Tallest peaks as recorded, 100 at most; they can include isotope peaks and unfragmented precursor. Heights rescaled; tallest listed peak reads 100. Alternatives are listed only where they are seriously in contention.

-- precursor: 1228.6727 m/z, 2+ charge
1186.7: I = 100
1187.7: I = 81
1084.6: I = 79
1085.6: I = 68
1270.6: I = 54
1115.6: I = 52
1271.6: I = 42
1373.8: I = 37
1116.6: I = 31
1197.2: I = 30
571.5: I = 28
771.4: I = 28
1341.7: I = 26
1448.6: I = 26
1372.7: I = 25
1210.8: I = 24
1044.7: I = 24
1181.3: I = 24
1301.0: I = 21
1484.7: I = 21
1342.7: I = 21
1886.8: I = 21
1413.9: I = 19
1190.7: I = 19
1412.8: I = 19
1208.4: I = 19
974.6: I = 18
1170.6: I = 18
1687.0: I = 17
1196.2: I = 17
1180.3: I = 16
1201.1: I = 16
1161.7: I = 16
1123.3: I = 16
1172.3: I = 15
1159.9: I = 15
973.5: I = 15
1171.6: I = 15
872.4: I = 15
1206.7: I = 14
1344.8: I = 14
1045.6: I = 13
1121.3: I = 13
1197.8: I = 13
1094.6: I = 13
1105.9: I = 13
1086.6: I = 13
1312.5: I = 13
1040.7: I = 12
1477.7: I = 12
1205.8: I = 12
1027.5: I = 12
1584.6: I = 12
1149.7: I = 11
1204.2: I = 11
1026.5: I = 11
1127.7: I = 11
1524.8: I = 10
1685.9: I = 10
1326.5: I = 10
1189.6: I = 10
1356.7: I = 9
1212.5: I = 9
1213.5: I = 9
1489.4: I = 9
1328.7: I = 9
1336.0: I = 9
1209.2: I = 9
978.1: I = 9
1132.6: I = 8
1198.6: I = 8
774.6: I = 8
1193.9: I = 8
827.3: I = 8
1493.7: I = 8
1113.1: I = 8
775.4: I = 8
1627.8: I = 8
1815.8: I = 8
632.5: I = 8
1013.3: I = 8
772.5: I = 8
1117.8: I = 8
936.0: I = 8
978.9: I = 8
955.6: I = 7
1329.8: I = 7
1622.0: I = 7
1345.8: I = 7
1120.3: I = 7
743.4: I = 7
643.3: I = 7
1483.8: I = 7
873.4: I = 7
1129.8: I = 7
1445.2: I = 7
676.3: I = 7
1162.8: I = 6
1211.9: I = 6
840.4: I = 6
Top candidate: [TMT6plex]-LIDAETTAAAWPNVAAVSITGR
Certainty: 99%
Mods: a TMT 6/10/11-plex tag on the N-terminus; Formula: C106[13C]4H179N28[15N]O34; Monoisotopic mass: 2455.3274 Da; Mass error: +1.4 ppm; Explained intensity: 47%; Cleavages seen: 9 of 21; From protein: Triokinase/FMN cyclase (TKFC, Q3LXA3); Position in protein: 326-347
Labelled peaks: 571.5 (b3), 632.5 (y6), 743.4 (a5), 771.4 (b5), 772.5 (b5 iso1), 872.4 (b6), 955.6 (b7-H2O), 973.5 (b7), 1026.5 (b8-H2O), 1044.7 (b8), 1045.6 (b8 iso1), 1084.6 (y11), 1085.6 (y11 iso1), 1115.6 (b9), 1116.6 (b9 iso1), 1186.7 (b10), 1187.7 (b10 iso1), 1270.6 (y12), 1271.6 (y12 iso1), 1341.7 (y13), 1342.7 (y13 iso1), 1372.7 (b11), 1412.8 (y14), 1413.9 (y14 iso1), 1483.8 (y15), 1685.9 (y17)

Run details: The sample material stems from Homo sapiens. Experimental condition: fraction: 18. The sample was digested using trypsin. Instrument: Orbitrap Fusion Lumos, CID. Expect fragment mass errors of up to 0.5 m/z.